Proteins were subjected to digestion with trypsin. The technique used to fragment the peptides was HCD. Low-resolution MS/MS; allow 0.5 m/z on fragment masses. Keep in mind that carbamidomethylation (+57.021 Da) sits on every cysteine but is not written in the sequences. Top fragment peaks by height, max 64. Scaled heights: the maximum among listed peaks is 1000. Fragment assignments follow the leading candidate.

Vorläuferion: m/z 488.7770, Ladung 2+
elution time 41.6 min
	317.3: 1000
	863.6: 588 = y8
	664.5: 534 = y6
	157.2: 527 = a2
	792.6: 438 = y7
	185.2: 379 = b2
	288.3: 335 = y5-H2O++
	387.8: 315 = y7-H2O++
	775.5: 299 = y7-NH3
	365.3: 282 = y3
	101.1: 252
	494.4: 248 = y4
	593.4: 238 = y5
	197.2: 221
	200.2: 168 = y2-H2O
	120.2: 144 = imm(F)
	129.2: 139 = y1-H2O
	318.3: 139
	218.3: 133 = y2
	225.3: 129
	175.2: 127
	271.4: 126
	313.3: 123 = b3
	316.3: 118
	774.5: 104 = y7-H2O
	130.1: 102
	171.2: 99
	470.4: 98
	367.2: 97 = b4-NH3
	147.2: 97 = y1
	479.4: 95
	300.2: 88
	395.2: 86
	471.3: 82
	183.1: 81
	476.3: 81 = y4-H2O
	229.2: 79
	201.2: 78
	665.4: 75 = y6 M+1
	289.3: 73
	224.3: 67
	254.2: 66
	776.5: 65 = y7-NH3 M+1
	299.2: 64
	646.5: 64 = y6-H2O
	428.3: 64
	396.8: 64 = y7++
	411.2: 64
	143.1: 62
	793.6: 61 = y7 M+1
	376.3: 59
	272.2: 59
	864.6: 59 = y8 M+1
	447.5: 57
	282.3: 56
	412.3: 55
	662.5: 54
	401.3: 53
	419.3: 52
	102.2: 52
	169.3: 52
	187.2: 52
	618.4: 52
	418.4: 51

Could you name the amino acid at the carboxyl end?
K, lysine.

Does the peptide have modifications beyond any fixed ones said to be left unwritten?
No modifications to list.

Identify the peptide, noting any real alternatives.
IAQAVEFAK, 99%

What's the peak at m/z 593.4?
mz=593.4; ion=y5; description=the last 5 residues (VEFAK), charge 1+